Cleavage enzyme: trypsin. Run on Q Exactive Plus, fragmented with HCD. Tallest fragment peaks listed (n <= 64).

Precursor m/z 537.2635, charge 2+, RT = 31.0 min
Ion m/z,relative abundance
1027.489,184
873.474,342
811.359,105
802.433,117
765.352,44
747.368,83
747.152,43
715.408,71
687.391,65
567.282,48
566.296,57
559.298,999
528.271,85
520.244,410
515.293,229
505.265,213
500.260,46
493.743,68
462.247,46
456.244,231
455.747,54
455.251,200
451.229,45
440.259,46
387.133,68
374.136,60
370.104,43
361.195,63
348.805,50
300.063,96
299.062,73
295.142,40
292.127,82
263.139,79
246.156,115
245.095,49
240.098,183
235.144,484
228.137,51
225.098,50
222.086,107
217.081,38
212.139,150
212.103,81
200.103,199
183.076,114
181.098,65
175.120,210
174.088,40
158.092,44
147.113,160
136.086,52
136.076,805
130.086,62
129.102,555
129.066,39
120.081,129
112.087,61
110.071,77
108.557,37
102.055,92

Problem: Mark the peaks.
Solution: 112.087 imm(R-NH3) | 158.092 y1-NH3+ | 175.120 y1+ | 212.103 a2+ | 222.086 b2-H2O+ | 240.098 b2+ | 361.195 y2+ | 370.104 b3-NH3+ | 387.133 b3+ | 451.229 b4-CH4SO+ | 462.247 y3+ | 505.265 precursor-CH4SO++ | 559.298 y4+ | 687.391 y5+

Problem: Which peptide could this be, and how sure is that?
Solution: (pyro)-QQM(ox)KPTWR, 99%

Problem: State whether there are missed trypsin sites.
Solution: None.

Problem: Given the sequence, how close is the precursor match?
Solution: Error 0.0 ppm vs. calculated m/z 537.2635.

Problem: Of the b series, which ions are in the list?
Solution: b2 and b3.